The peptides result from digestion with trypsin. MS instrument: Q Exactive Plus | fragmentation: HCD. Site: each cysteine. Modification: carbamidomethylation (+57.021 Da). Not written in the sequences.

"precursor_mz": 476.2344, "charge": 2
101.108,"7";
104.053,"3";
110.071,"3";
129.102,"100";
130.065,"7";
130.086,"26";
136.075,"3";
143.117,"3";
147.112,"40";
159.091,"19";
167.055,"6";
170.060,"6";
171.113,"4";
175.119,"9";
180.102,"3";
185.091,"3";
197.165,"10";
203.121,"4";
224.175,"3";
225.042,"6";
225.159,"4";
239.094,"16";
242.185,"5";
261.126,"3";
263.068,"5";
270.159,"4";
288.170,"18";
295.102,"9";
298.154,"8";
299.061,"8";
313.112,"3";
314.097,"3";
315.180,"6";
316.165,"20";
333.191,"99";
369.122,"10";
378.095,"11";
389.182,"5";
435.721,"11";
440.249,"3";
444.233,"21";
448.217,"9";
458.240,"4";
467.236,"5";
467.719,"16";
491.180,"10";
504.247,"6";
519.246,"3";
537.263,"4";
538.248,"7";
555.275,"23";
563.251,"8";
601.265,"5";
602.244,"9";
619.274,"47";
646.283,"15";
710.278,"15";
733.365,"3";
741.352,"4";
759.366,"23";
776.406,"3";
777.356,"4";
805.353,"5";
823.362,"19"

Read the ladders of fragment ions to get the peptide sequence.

For precursor m/z 476.2344 and charge 2+: neutral mass 950.454 Da.

Start at 19.018 (water plus a proton) and follow the y series from the C-terminus:
y1 147.112: +128.094 = K
y2 333.191: +186.079 = W
y3 448.217: +115.026 = D
y5 710.278: +262.061 = a gap that fits D + M(+15.99), or M + M (order open)
y6 823.362: +113.084 = L/I
From the last y ion up to MH+: 128.10 = K

b ions in order from the N-terminus, measured from a proton (1.007):
b2 242.185: +241.178 = a gap that fits K + L/I (order open)
b4 504.247: +262.062 = a gap that fits D + M(+15.99), or M + M (order open)
b5 619.274: +115.027 = D
b6 805.353: +186.079 = W
The gap from the last b ion to the whole peptide (MH+, less water) is 128.10, which corresponds to K

Together the steps give KL<gap 262.062>DWK, with each open stretch written as its mass. Leu and Ile weigh the same, so both are written L.

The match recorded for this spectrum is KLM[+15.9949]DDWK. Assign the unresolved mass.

M[+15.9949]D weighs 262.062, for the gap of 262.062.
The whole peptide comes to 950.453 Da, against 950.454 measured.

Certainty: 99%
What each peak is: 101.108 = a1, 104.053 = imm. M, 129.102 = y1-H2O, 130.086 = y1-NH3, 147.112 = y1, 159.091 = imm. W, 224.175 = b2-H2O, 225.159 = b2-NH3, 242.185 = b2, 261.126 = internal LM[+15.9949], 263.068 = internal M[+15.9949]D, 315.180 = y2-H2O, 316.165 = y2-NH3, 333.191 = y2, 378.095 = internal M[+15.9949]DD, 440.249 = b4-CH4SO, 444.233 = precursor-CH4SO²⁺, 448.217 = y3, 467.719 = precursor-NH3²⁺, 491.180 = internal LM[+15.9949]DD, 504.247 = b4, 555.275 = b5-CH4SO, 601.265 = b5-H2O, 602.244 = b5-NH3, 619.274 = b5, 646.283 = y5-CH4SO, 710.278 = y5, 741.352 = b6-CH4SO, 759.366 = y6-CH4SO, 777.356 = a6, 805.353 = b6, 823.362 = y6